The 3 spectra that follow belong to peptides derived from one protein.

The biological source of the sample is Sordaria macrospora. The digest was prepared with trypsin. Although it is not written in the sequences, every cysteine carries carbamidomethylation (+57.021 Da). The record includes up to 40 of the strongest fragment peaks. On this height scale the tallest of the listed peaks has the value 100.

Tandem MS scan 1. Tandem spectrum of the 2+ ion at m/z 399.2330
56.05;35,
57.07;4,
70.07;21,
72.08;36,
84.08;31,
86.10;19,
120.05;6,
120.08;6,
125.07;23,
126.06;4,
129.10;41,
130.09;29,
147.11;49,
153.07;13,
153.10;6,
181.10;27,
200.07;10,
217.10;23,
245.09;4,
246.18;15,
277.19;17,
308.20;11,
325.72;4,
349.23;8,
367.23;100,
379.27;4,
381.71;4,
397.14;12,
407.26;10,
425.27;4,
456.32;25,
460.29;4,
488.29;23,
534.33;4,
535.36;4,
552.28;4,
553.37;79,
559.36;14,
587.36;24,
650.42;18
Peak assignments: y1 (147.11), y2 (246.18), y4 (456.32), y5 (553.37), y5(2+) (277.19), y6 (650.42), y6(2+) (325.72), b2 (245.09), b5 (552.28), y1-18 (129.10), y1-17 (130.09), b2-64 (181.10), b5-64 (488.29), b6-64 (587.36), a1 (120.05), a2 (217.10), p-64(2+) (367.23), internal PPI (308.20), internal PPIV (407.26), Imm-P (70.07), Imm-V (72.08), Imm-K-17 (84.08), Imm-L/I (86.10)
Likeliest peptide: M(ox)PPPIVK (very strong)

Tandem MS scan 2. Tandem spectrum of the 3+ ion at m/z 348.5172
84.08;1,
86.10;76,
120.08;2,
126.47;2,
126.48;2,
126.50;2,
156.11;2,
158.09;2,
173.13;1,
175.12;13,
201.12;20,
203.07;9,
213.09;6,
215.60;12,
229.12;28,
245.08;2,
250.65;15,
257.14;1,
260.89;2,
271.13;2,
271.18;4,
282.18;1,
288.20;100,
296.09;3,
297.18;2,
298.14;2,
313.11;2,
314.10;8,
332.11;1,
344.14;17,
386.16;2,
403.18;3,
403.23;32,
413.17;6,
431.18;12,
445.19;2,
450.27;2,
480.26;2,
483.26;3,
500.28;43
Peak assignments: y1 (175.12), y2 (288.20), y3 (403.23), y4 (500.28), y4(2+) (250.65), b2 (229.12), b3 (344.14), b4 (431.18), y1-17 (158.09), y2-17 (271.18), y4-17 (483.26), b4-18 (413.17), a2 (201.12), internal DS (203.07), internal PD (213.09), internal ED (245.08), internal EDS-18 (314.10), internal EDS (332.11), internal EDSL (445.19), Imm-L/I (86.10)
Likeliest peptide: VEDSLPDLR (very strong)

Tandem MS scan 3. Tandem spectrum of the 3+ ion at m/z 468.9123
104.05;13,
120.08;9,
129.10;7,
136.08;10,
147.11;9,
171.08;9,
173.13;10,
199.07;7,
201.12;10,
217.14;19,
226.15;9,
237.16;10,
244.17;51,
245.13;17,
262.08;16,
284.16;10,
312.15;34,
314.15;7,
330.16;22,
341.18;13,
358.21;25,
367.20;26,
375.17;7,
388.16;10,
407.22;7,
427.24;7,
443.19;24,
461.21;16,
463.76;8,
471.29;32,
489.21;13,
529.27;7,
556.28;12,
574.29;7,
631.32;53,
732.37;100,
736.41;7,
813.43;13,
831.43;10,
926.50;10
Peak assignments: y1 (147.11), y2 (244.17), y3 (358.21), y4 (471.29), y5 (631.32), y6 (732.37), b3 (330.16), b4 (461.21), b5 (574.29), y1-18 (129.10), y2-18 (226.15), y3-17 (341.18), y7-18 (813.43), y7-18(2+) (407.22), y8-18(2+) (463.76), y9-18(2+) (529.27), b2-18 (199.07), b3-18 (312.15), b4-18 (443.19), b5-18 (556.28), internal SL-28 (173.13), internal SL (201.12), internal LM-28 (217.14), internal LM (245.13), internal TC (262.08), internal TCL (375.17), internal CLN (388.16), internal TCLN (489.21), Imm-M (104.05)
Likeliest peptide: ESLMLVTCLNPK (very strong)

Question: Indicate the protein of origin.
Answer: fumarate hydratase (SMACR_05224, A0A8S8ZTA8).

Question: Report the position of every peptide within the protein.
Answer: MPPPIVK (105-111), VEDSLPDLR (281-289), ESLMLVTCLNPK (470-481).

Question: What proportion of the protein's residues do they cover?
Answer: Coverage = 28/533 residues = 5%.